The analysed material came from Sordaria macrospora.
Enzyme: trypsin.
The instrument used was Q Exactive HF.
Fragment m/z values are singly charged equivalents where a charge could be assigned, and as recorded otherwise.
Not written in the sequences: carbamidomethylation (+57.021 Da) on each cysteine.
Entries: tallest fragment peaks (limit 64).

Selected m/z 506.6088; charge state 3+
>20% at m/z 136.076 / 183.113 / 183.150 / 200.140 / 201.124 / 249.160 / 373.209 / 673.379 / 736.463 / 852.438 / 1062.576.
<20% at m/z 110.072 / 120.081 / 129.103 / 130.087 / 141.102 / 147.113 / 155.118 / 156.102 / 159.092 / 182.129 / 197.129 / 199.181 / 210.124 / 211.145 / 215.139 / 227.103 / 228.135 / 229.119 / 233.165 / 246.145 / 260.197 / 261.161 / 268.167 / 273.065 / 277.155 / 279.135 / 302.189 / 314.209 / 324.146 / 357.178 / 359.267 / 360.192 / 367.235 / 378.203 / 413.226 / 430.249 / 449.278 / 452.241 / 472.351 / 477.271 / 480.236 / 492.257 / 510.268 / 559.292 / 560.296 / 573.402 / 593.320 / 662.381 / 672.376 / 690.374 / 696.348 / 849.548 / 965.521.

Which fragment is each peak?
110.072 is Imm-H, 129.103 is y1-H2O, 130.087 is y1-NH3, 147.113 is y1, 159.092 is Imm-W, 201.124 is a2, 229.119 is b2, 268.167 is internal PIG, 357.178 is b3, 367.235 is internal VPIG, 373.209 is y3, 480.236 is internal GVWH, 492.257 is y4-H2O, 510.268 is y4, 690.374 is internal PIGVWH, 696.348 is y5, 852.438 is y7, 965.521 is y8, 1062.576 is y9

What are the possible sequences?
DIQVPIGVWHPEK, probability 99%

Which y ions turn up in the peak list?
y1, y3, y4, y5, y7, y8 and y9.